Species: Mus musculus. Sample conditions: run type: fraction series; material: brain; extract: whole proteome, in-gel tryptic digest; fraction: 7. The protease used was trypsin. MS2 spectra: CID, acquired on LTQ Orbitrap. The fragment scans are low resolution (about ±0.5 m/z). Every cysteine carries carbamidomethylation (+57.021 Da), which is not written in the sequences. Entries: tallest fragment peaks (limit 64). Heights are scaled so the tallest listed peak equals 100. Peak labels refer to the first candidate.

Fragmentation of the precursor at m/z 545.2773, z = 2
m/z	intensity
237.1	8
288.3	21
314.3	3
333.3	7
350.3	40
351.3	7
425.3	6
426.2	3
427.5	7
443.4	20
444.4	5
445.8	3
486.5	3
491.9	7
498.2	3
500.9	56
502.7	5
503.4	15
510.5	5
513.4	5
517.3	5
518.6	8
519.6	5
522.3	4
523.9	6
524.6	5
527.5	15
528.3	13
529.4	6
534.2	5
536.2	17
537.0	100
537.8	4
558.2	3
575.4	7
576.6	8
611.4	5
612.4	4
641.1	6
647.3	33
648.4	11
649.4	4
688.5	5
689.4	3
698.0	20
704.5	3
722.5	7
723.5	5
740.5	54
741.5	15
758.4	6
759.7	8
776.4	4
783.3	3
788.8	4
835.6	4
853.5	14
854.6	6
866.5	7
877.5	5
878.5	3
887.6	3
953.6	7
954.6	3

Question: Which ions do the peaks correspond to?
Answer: y2 at 237.1, b3 at 314.3, y3 at 350.3, y3+i at 351.3, b4-H2O at 425.3, b4 at 443.4, b4+i at 444.4, b5-H2O at 522.3, prec-H2O(2+) at 536.2, b6 at 611.4, y6 at 647.3, y6+i at 648.4, b7-H2O at 722.5, b7 at 740.5, b7+i at 741.5, y7-H2O at 758.4, y7 at 776.4, b8 at 853.5, b8+i at 854.6, y8 at 877.5, y8+i at 878.5

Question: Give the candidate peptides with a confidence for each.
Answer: LVTEPAEIM(ox)A (0.99)

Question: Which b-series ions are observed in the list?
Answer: b3, b4, b6, b7 and b8.

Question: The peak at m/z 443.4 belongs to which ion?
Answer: That peak, m/z 443.4, is b4: the first 4 residues (LVTE), charge 1+.